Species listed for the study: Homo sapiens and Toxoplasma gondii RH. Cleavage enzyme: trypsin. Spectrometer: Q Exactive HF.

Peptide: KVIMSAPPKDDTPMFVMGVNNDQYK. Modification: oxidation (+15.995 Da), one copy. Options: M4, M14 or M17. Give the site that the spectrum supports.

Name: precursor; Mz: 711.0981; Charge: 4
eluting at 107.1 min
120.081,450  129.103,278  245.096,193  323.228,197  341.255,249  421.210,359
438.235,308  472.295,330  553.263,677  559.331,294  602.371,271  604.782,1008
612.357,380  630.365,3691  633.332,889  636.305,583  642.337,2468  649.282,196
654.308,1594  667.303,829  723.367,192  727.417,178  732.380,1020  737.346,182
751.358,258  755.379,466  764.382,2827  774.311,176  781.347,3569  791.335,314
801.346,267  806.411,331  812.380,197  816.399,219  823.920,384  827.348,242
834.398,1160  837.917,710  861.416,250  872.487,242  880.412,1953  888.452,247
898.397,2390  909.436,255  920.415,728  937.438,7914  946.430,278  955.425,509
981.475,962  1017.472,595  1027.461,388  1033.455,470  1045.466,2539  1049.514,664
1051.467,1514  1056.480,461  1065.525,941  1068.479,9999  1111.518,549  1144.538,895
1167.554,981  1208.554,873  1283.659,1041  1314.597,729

Position of the modification: M14. Written out: KVIMSAPPKDDTPM[Oxidation]FVMGVNNDQYK. Modification at M14 explains b14^2 at 764.382, y9 at 1068.479 and y10 at 1167.554; modification at M17 does not. The observation of b6 at 630.365, b12^2 at 642.337 and b12 at 1283.659 is consistent with M14 and inconsistent with M4.

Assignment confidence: 0.99
Fragment matches: 1068.479 is y9 | 937.438 is y8 | 630.365 is b6 | 781.347 is y6 | 764.382 is b14^2 | 642.337 is b12^2 | 880.412 is y7 | 654.308 is y23^4 | 1283.659 is b12 | 1167.554 is y10 | 981.475 is b18^2 | 633.332 is b12-18^2 | 667.303 is y5 | 920.415 is y8-17 | 837.917 is b15^2 | 553.263 is y4 | 755.379 is b14-18^2 | 120.081 is Imm-F | 612.357 is b6-18 | 421.210 is y3-17 | 472.295 is b4 | 438.235 is y3 | 559.331 is b5 | 129.103 is y1-18 | 602.371 is a6 | 341.255 is b3 | 245.096 is int. PM[Oxidation] | 727.417 is b7